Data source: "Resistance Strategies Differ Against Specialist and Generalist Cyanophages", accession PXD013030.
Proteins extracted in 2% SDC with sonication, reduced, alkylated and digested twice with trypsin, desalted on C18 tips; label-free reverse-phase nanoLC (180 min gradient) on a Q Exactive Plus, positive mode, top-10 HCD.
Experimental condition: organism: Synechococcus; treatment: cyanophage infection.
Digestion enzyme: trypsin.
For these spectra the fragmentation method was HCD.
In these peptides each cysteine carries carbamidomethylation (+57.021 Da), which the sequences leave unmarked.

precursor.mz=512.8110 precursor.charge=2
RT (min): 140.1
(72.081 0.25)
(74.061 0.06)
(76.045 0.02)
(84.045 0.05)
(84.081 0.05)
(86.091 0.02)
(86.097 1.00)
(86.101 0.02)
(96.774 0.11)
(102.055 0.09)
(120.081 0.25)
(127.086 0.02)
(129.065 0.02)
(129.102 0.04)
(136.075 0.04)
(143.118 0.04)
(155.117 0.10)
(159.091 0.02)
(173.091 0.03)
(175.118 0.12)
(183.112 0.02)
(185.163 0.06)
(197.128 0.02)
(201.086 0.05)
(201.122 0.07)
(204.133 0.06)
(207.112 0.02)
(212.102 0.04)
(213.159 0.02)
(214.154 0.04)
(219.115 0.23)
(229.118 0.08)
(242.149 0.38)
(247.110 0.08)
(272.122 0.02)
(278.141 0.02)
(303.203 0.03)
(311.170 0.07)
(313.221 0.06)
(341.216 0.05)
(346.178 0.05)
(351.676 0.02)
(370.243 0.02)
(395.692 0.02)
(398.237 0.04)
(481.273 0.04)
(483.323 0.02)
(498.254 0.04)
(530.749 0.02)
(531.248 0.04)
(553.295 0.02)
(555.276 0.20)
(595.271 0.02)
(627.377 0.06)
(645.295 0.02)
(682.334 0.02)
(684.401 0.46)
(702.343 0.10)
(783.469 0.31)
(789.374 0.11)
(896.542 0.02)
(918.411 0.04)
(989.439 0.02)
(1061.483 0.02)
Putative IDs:
1. AGIVGLPNVGK [secure, 99%]
Mods: none
Calculated monoisotopic mass: 1023.6077 Da
Matched intensity: 56%
Bonds covered: 6 of 10
Precursor neutral mass: 1023.607 Da
Fragment assignments:
(72.081 0.25) <V immonium>
(74.061 0.06) <?>
(76.045 0.02) <?>
(84.045 0.05) <?>
(84.081 0.05) <K-NH3 immonium>
(86.091 0.02) <?>
(86.097 1.00) <L/I immonium>
(86.101 0.02) <?>
(96.774 0.11) <?>
(102.055 0.09) <?>
(120.081 0.25) <?>
(127.086 0.02) <?>
(129.065 0.02) <b2>
(129.102 0.04) <y1-H2O>
(136.075 0.04) <?>
(143.118 0.04) <?>
(155.117 0.10) <?>
(159.091 0.02) <?>
(173.091 0.03) <?>
(175.118 0.12) <?>
(183.112 0.02) <?>
(185.163 0.06) <internal-IV-CO>
(197.128 0.02) <?>
(201.086 0.05) <?>
(201.122 0.07) <?>
(204.133 0.06) <y2>
(207.112 0.02) <?>
(212.102 0.04) <internal-PN>
(213.159 0.02) <internal-IV>
(214.154 0.04) <a3>
(219.115 0.23) <?>
(229.118 0.08) <?>
(242.149 0.38) <b3>
(247.110 0.08) <?>
(272.122 0.02) <?>
(278.141 0.02) <?>
(303.203 0.03) <y3>
(311.170 0.07) <internal-PNV>
(313.221 0.06) <a4>
(341.216 0.05) <b4>
(346.178 0.05) <?>
(351.676 0.02) <?>
(370.243 0.02) <a5>
(395.692 0.02) <?>
(398.237 0.04) <b5>
(481.273 0.04) <?>
(483.323 0.02) <?>
(498.254 0.04) <?>
(530.749 0.02) <?>
(531.248 0.04) <?>
(553.295 0.02) <?>
(555.276 0.20) <?>
(595.271 0.02) <?>
(627.377 0.06) <y6>
(645.295 0.02) <?>
(682.334 0.02) <?>
(684.401 0.46) <y7>
(702.343 0.10) <?>
(783.469 0.31) <y8>
(789.374 0.11) <?>
(896.542 0.02) <y9>
(918.411 0.04) <?>
(989.439 0.02) <?>
(1061.483 0.02) <?>
Another precursor seems to contribute: M(+15.99)VVEAAESFGWHR (3+), giving y1 175.118, b2 247.110, b3 346.178, y3 498.254, y4 555.276, y5 702.343, y6 789.374, y7 918.411